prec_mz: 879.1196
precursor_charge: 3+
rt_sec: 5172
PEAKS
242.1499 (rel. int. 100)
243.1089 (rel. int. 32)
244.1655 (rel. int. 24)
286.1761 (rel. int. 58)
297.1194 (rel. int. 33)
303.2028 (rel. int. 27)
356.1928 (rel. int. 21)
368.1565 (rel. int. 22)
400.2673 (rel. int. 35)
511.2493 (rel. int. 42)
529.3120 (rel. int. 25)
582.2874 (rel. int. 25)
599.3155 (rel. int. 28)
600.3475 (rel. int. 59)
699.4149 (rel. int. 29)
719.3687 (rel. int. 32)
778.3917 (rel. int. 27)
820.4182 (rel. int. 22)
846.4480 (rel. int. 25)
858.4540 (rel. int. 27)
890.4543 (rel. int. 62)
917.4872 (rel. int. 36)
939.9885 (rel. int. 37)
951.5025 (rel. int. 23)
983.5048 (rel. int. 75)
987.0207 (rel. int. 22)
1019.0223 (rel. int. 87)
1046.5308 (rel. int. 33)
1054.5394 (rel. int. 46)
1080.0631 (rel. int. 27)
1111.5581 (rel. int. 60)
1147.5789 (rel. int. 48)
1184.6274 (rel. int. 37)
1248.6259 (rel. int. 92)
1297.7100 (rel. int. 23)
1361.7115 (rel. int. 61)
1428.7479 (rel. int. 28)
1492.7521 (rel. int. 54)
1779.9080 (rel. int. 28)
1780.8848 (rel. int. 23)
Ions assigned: 242.1499 internal-LQ; 243.1089 internal-QN; 244.1655 y2; 286.1761 b3; 356.1928 internal-LQN; 400.2673 y3; 511.2493 b5-NH3; 529.3120 y4; 582.2874 b6-NH3; 599.3155 b6; 600.3475 y5; 699.4149 y6; 846.4480 y7; 858.4540 y16-CH4SO++; 890.4543 y16++; 917.4872 y8; 939.9885 y17++; 951.5025 y18-CH4SO++; 983.5048 y18++; 987.0207 y19-CH4SO++; 1019.0223 y19++; 1046.5308 y9; 1054.5394 y20++; 1111.5581 y21++; 1147.5789 y10; 1184.6274 y11-CH4SO; 1248.6259 y11; 1297.7100 y12-CH4SO; 1361.7115 y12; 1428.7479 y13-CH4SO; 1492.7521 y13; 1779.9080 y16
Candidates, best first:
  TALQNAASVSSLMLTTEAM(+15.99)VAERPK	very strong
Chemical formula: C110H191N31O39S2 | Calculated monoisotopic mass: 2634.3357 Da | Precursor error: +0.5 ppm | Backbone bonds with an ion: 19 of 24 | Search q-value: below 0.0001 | From protein: Chaperonin GroEL 2 (groEL2, Q1D2S1) | Organism: Myxococcus xanthus | Neutral mass: 2634.337 Da

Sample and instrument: The sample was obtained from Myxococcus xanthus DK 1622. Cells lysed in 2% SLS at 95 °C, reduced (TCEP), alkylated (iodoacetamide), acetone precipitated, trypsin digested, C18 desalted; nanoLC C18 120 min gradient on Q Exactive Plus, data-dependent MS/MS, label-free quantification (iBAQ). Conditions of this sample: strain: DK1622 derivative. The peptides come from proteins digested with trypsin.